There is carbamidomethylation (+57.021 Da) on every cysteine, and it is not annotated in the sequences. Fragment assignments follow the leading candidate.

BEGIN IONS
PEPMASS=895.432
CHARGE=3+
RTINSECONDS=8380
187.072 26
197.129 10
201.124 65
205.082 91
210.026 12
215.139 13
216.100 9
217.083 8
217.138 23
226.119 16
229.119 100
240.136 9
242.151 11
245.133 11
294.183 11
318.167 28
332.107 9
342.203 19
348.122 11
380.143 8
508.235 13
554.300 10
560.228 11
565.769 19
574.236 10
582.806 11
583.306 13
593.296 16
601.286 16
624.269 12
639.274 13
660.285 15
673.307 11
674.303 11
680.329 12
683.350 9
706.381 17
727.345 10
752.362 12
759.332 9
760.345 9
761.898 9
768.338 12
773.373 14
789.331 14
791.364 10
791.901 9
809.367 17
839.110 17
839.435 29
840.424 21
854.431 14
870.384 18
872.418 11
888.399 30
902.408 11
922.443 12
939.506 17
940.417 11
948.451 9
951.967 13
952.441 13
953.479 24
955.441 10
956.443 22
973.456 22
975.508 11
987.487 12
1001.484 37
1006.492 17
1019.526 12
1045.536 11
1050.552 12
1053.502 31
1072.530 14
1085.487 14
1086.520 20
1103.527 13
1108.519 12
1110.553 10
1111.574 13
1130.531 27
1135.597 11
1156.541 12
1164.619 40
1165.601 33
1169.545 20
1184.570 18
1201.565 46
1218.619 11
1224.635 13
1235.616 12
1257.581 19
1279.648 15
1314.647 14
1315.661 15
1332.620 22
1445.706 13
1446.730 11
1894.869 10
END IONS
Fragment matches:
229.119	b2
205.082	y2
201.124	a2
1201.565	b11
1001.484	b9
888.399	b8
318.167	y3
1130.531	b10
187.072	y2-H2O
956.443	y8
1257.581	y11
342.203	b3
870.384	b8-H2O
1006.492	y18^2
1315.661	b12 M+1
1314.647	b12
1085.487	y9
348.122	int SEM
673.307	b6
332.107	int SDE
760.345	b7
Rank 1: VEISDESQLEALLTAEKYSEMIGE
Confidence: uncertain, 50%
Also possible: VEISDESQIEALLTAEKYSEMIGE (uncertain, 50%)
I/L variants: identical fragment masses.
Measured neutral mass: 2683.274 Da

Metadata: The biological material was derived from Staphylococcus aureus. The sample: material: cytoplasmic proteins; method: label-free nanoLC-MS/MS. Digestion protease: trypsin.